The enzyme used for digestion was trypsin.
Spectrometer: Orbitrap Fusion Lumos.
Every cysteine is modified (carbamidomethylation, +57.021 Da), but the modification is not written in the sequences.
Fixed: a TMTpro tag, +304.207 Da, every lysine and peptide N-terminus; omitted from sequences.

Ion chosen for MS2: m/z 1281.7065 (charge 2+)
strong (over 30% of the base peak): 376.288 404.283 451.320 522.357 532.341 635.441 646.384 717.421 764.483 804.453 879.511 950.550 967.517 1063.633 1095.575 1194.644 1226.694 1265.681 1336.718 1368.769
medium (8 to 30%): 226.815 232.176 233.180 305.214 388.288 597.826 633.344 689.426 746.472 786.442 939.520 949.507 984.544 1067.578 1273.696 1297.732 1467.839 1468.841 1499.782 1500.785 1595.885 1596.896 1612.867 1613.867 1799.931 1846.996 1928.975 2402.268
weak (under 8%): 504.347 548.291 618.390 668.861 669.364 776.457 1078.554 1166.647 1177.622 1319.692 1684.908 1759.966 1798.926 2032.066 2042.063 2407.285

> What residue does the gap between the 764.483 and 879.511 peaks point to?
The residue matching the gap of 115.028 is aspartate (D), residue mass 115.027.

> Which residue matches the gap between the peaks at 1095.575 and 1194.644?
Peak-to-peak difference 99.069; matches valine (V), residue mass 99.068.

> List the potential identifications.
VQNASYQVAAYLADEIAK - 99%

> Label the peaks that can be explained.
305.214 (cleaved tag), 376.288 (a1), 404.283 (b1), 451.320 (y1), 504.347 (a2), 522.357 (y2), 532.341 (b2), 618.390 (a3), 635.441 (y3), 646.384 (b3), 689.426 (a4), 717.421 (b4), 746.472 (y4-H2O), 764.483 (y4), 776.457 (a5), 786.442 (b5-H2O), 804.453 (b5), 879.511 (y5), 939.520 (a6), 949.507 (b6-H2O), 950.550 (y6), 967.517 (b6), 1063.633 (y7), 1067.578 (a7), 1078.554 (b7-NH3), 1095.575 (b7), 1166.647 (a8), 1177.622 (b8-NH3), 1194.644 (b8), 1226.694 (y8), 1265.681 (b9), 1297.732 (y9), 1319.692 (b10-NH3), 1336.718 (b10), 1368.769 (y10), 1467.839 (y11), 1468.841 (y11 13C), 1499.782 (b11), 1500.785 (b11 13C), 1595.885 (y12), 1596.896 (y12 13C), 1612.867 (b12), 1613.867 (b12 13C), 1798.926 (b14), 1799.931 (b14 13C)

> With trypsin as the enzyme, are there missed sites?
It has none.

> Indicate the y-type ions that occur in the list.
y1, y2, y3, y4, y5, y6, y7, y8, y9, y10, y11 and y12.

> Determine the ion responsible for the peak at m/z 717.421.
The peak at m/z 717.421 is the ion b4, which here means the first 4 residues (VQNA), charge 1+.

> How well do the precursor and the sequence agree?
The calculated m/z is 1281.7066, so the error is -0.1 ppm.